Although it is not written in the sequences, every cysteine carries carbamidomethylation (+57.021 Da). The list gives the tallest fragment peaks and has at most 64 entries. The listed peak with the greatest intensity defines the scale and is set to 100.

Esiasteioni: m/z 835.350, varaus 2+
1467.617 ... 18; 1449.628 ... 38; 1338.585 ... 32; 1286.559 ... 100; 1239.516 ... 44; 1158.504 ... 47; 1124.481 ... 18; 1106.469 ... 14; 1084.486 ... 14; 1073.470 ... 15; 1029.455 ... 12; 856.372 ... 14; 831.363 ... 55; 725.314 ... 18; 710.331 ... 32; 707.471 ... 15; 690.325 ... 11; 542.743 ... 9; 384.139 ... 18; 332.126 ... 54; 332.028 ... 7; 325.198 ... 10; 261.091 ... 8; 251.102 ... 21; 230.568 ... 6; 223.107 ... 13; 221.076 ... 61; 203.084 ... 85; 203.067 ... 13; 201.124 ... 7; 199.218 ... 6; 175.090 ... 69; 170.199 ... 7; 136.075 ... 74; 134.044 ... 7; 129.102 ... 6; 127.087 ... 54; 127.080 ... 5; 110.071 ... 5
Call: AMEVDERPTEQYSD
Match probability: 0.99
PTMs: none | Formula: C68H104N18O29S | Theoretical neutral mass: 1668.6937 Da | Matched intensity: 79% | Bonds covered: 10 of 13 | From protein: 26S proteasome regulatory subunit 6A (PSMC3, P17980) | Neutral mass: 1668.685 Da
Interpreted peaks: b11+ = 1286.559 | b2+ = 203.084 | imm Y = 136.075 | a2+ = 175.090 | y2+ = 221.076 | b7+ = 831.363 | b3+ = 332.126 | b10+ = 1158.504 | y10+ = 1239.516 | b12+ = 1449.628 | y11+ = 1338.585 | YS internal = 251.102 | y12+ = 1467.617 | y3+ = 384.139 | y9+ = 1124.481 | b12++ = 725.314 | y9-H2O+ = 1106.469 | y2-H2O+ = 203.067 | YS-CO internal = 223.107 | b9+ = 1029.455 | ME internal = 261.091 | y1+ = 134.044

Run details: Sample: Homo sapiens. MS2 fragmentation method: HCD.